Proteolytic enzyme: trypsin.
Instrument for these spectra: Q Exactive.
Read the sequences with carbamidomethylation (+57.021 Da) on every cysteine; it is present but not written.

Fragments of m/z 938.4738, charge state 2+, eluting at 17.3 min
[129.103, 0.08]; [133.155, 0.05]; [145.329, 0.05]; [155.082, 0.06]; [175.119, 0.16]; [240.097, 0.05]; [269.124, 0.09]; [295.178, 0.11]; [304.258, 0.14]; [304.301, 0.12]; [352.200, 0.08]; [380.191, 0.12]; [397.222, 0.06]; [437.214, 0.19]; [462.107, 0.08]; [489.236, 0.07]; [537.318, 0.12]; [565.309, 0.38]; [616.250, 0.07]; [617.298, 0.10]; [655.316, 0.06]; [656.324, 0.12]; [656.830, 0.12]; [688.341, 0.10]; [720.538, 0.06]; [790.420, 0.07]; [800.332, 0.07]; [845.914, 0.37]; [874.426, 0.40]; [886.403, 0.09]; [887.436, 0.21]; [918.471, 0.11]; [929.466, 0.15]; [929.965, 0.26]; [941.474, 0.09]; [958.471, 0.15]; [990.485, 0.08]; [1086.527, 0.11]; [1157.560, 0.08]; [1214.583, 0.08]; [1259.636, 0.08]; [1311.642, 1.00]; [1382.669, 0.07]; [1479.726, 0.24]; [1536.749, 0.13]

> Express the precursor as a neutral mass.
A neutral mass of 1874.933 Da follows from (m/z − 1.00728) × 2.

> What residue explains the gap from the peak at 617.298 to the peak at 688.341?
The gap is 71.043, which matches alanine (A), residue mass 71.037.

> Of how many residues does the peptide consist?
22 amino acid residues.

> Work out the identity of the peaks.
175.119: y1 +R | 489.236: y4 +GQE | 617.298: y6 +GA | 688.341: y7 +A | 887.436: y10 +GAA | 958.471: y11 +A | 1086.527: y12 +Q | 1157.560: y13 +A | 1214.583: y14 +G | 1311.642: y15 +P | 656.324: y15 2+ | 1382.669: y16 +A | 1479.726: y17 +P | 1536.749: y18 +G | 845.914: y20 2+ +PG | 874.426: y21 2+ +G | 397.222: b5 | 565.309: b7 +PA | 790.420: b10 +PGA | 918.471: b11 +Q | 1259.636: b16 | 380.191: b5-NH3 | 929.466: prec-H2O 2+ | 929.965: prec-NH3 2+ | 155.082: GP internal | 269.124: GPGG internal | 656.830: y15 2+ 13C

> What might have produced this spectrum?
KGPGGPAPGAQAGAAAGAGQER (confidence 99%)

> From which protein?
Nuclear transport factor 2 (Ntf2) domain-containing protein (TGGT1_243960, A0A125YLE0), residues 747 to 768.

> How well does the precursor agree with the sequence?
The theoretical value, m/z 938.4746, yields a relative error of -0.9 ppm.

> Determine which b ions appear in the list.
b5, b7, b10, b11 and b16.

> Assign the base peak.
The peak at m/z 1311.642 is the ion y15, which here means the last 15 residues (PGAQAGAAAGAGQER), charge 1+.